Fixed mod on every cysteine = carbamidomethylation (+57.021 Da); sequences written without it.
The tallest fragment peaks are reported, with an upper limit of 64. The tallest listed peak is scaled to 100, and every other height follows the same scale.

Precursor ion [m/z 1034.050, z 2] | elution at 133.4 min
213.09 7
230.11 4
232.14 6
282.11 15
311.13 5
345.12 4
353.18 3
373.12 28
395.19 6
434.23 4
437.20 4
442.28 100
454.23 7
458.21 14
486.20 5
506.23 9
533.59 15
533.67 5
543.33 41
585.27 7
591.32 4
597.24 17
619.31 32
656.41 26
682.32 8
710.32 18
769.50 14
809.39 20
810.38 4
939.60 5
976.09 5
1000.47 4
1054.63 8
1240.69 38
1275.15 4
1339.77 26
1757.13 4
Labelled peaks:
y4 442.28
y5 543.33
y12 1240.69
int(PDC) 373.12
y13 1339.77
y6 656.41
b7-NH3 809.39
b6-NH3 710.32
b5-NH3 597.24
y7 769.50
y10 1054.63
int(PD) 213.09
int(PDCIV) 585.27
b4 454.23
y2 232.14
y9 939.60
int(LPDC) 486.20
b4-NH3 437.20
Proposed sequence: QLPDCIVGEDGLILTPLGR picked at isotope +1 (85%); Q(deam)LPDCIVGEDGLILTPLGR (5%)
The extra dalton could be deamidation or an isotope peak.
PTMs: only the fixed ones
Elemental formula: C90H152N24O29S
Explained intensity: 72%
Cleavages seen: 10 of 18
From protein: Sphingomyelin phosphodiesterase 4 (SMPD4, Q9NXE4)
Protein's organism: Homo sapiens
Precursor neutral mass: 2066.085 Da (M+1 peak)

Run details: The sample was taken from Homo sapiens. Experimental condition: material: erythroid cells differentiated from umbilical cord blood; fraction: SCX fraction 4; method: label-free, Q Exactive. The peptides come from proteins digested with trypsin. Which fragmentation method? HCD.